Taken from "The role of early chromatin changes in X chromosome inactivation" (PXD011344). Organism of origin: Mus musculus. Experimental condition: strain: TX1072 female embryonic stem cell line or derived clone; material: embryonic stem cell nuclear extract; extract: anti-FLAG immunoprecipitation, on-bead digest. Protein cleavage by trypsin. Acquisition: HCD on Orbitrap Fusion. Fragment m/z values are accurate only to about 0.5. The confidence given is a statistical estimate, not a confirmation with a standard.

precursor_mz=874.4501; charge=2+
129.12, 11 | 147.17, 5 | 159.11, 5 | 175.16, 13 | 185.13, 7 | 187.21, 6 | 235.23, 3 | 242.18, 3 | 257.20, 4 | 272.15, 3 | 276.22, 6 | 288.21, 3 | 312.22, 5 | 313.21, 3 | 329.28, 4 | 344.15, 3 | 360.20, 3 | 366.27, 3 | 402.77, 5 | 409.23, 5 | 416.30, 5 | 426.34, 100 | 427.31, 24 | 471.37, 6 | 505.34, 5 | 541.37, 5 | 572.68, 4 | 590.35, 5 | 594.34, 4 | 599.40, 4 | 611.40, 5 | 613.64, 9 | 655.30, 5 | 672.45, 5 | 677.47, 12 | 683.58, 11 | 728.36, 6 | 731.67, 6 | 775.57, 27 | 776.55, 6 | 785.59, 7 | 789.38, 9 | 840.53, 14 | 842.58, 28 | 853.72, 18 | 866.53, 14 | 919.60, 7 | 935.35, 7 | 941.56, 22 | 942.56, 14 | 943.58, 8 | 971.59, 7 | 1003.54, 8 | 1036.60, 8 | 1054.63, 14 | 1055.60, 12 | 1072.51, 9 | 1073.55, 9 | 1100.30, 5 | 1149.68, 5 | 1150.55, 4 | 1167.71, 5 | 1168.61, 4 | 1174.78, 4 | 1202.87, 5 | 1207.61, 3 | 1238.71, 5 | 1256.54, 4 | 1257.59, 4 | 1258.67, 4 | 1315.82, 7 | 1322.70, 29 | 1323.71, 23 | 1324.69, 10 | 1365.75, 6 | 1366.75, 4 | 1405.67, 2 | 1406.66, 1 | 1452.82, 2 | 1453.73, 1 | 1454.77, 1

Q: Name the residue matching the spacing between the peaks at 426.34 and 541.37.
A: The spacing of 115.03 matches aspartate (D), whose residue mass is 115.03.

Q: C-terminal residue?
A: It is arginine (R).

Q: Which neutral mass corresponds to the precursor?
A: From (m/z − 1.00728) × 2 we get 1746.886 Da.

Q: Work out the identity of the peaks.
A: 175.16 (y1) | 187.21 (a2) | 312.22 (y3-NH3) | 329.28 (y3) | 409.23 (y4-NH3) | 426.34 (y4) | 427.31 (y4 13C) | 471.37 (b4) | 541.37 (y5) | 599.40 (b5) | 655.30 (y6-NH3) | 672.45 (y6) | 785.59 (y7) | 1036.60 (y9) | 1149.68 (y10) | 1150.55 (y10 13C) | 1207.61 (b10) | 1322.70 (b11) | 1323.71 (b11 13C) | 1405.67 (y12) | 1406.66 (y12 13C)

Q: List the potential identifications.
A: TLQQQINHIMDPPGR
Probability: 99%